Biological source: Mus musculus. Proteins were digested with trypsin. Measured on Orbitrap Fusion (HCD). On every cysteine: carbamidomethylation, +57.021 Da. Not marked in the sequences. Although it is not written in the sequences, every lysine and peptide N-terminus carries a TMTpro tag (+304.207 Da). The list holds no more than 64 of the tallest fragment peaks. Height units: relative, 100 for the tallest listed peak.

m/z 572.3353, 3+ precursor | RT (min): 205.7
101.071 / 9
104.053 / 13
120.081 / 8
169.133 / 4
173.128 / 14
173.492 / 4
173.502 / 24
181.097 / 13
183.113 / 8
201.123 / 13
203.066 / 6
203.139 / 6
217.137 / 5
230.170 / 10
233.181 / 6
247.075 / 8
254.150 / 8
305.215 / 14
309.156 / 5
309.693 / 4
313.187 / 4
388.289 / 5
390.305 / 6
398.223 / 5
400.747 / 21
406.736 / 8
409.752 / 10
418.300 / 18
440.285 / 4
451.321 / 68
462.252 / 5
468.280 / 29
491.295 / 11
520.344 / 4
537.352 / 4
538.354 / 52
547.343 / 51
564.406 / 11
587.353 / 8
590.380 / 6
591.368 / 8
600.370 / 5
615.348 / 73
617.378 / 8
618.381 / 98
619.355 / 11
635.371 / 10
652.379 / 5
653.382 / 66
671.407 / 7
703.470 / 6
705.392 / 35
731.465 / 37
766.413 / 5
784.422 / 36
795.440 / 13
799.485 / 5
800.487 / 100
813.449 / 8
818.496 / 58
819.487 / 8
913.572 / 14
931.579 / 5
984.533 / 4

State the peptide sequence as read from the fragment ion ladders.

The neutral mass calculated from the precursor m/z 572.3353 and charge 3+ is 1713.984 Da.

Reading from the C-terminal end, the y series starts at water plus a proton (19.018):
y1 451.321: +432.303 = K(+304.21)
y2 538.354: +87.033 = S
y3 653.382: +115.028 = D
y4 784.422: +131.040 = M
y6 984.533: +200.111 = a gap (could be L/I + S, or T + V, in either order)
From the final y ion to the full peptide (MH+): 730.46 = an open gap

b series, read from the N-terminus, beginning at a proton (1.007):
b1 418.300: +417.293 = L/I with the terminal +304.21
b2 547.343: +129.043 = E
b3 618.381: +71.038 = A
b4 731.465: +113.084 = L/I
b5 818.496: +87.031 = S
b6 931.579: +113.083 = L/I

The match is LEAISIMDSK (calculated mass 1713.983 Da). Telling L from I takes more than these masses.

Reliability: high, 99%
Peak assignments: 104.053 imm M, 173.128 internal-IS-CO, 183.113 internal-IS-H2O, 201.123 internal-IS, 203.066 internal-DS, 247.075 internal-MD, 305.215 intact tag, 390.305 a(1), 418.300 b(1), 451.321 y(1), 520.344 y(2)-H2O, 538.354 y(2), 547.343 b(2), 590.380 a(3), 600.370 b(3)-H2O, 618.381 b(3), 635.371 y(3)-H2O, 653.382 y(3), 703.470 a(4), 731.465 b(4), 766.413 y(4)-H2O, 784.422 y(4), 800.487 b(5)-H2O, 818.496 b(5), 913.572 b(6)-H2O, 931.579 b(6), 984.533 y(6)